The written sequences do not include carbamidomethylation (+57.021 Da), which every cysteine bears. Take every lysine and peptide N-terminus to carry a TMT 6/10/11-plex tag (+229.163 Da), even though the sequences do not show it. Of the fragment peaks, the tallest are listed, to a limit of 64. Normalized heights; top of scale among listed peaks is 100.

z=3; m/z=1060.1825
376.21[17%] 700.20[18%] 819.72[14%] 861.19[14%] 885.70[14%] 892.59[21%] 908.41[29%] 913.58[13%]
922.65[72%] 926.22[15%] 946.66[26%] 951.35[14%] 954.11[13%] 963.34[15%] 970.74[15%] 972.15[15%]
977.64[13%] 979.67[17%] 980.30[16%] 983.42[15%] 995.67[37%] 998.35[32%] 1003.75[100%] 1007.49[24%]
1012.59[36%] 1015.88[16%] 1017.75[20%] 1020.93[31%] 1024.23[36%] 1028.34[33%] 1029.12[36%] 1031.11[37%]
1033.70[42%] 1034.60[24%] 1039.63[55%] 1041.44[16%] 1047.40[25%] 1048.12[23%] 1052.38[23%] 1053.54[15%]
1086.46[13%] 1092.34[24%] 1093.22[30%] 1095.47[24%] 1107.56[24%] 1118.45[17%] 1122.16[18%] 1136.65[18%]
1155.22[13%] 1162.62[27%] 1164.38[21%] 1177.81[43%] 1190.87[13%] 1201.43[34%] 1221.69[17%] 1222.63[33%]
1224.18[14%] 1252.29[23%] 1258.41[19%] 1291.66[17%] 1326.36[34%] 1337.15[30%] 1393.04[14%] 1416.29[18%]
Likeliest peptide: M(ox)YCDGQSESILGSLGLGLGSGDCTVK
ID confidence: highly likely, 90%
Close rivals: none found
Monoisotopic mass: 3177.5398 Da | Error: -4.4 ppm
Interpreted peaks:
922.65,b15^2
995.67,y7
1222.63,y10
908.41,y6
1007.49,b17^2
1052.38,y8
700.20,b3
376.21,y1
1053.54,y8+i
983.42,b6-NH3
913.58,b15-H2O^2

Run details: Origin (species): Rattus norvegicus. Rats were fed a choline-deficient L-amino acid-defined (CDAA) diet with cholesterol to induce NASH or a choline-supplemented (CSAA) control diet, and liver and plasma were profiled by TMT proteomics at 12 weeks to find fibrosis-predictive plasma biomarkers. Healthy and diseased animals were distributed equally across TMT plexes, and the results were integrated with liver RNA-Seq and histology. Recorded for this sample: strain: Han Wistar (RjHan:WI); time: 12 weeks on diet; diet: CDAA and CSAA animals mixed in one TMT plex. The proteins underwent trypsin digestion. The measurements used Orbitrap Fusion Lumos as the mass spectrometer and CID for fragmentation. Fragments were measured at unit resolution, so match them within 0.5 m/z.